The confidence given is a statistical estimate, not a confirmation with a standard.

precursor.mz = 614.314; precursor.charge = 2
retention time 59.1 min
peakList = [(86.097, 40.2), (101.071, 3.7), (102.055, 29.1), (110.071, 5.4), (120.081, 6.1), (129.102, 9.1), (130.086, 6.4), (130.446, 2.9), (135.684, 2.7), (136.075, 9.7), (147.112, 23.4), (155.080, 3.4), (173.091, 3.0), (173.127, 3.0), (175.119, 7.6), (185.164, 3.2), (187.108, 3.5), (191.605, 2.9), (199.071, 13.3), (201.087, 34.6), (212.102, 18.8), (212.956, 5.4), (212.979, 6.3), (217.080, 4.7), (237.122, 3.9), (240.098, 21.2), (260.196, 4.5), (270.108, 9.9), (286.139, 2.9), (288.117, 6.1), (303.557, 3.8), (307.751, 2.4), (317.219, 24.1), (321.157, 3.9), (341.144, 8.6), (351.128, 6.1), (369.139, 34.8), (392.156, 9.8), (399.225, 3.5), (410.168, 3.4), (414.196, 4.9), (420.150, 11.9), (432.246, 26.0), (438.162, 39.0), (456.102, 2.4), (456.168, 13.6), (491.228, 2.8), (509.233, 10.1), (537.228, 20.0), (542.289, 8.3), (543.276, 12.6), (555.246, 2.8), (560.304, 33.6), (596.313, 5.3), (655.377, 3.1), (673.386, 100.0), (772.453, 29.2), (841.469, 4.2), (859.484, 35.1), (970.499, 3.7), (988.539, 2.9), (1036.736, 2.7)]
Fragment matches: y2+ = 260.196; y3+ = 317.219; y4+ = 432.246; y6+ = 560.304; y7+ = 673.386; y8+ = 772.453; b4+ = 456.168; b5+ = 555.246; y6-H2O+ = 542.289; y6-NH3+ = 543.276; y7-H2O+ = 655.377; b4-H2O+ = 438.162; b5-H2O+ = 537.228; a1+ = 102.055; Imm-L/I = 86.097
Putative peptide: ENDPVLGADGKL [95%]; or ENPDVLGADGKL [5%]
PTMs: none; Calculated monoisotopic mass: 1226.6143 Da; Backbone bonds with an ion: 6 of 11; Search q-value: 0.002; From protein: SPINK5 protein (SPINK5, A6QQG1); Peptide ends: one end was not made by the enzyme; Order not fixed by the main ion series: E1-P4, G7-A8, K11-L12

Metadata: organism=Bos taurus. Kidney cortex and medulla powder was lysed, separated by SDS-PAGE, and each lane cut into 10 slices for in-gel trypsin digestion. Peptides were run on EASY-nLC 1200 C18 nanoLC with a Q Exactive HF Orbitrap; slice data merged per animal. Digest: trypsin. Run on Q Exactive HF.